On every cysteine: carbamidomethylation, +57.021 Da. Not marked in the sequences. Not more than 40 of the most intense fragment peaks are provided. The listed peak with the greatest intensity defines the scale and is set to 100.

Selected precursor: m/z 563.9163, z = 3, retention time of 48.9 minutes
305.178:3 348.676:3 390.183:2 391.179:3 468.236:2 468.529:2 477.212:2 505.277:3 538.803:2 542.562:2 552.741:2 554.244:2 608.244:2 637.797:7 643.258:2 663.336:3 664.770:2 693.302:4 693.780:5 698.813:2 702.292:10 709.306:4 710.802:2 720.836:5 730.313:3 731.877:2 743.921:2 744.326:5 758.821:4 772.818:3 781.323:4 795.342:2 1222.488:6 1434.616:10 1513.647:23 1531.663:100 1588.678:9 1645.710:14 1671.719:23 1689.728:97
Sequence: unassigned
Observed mass: 1688.727 Da

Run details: Enzyme used for proteolysis: trypsin.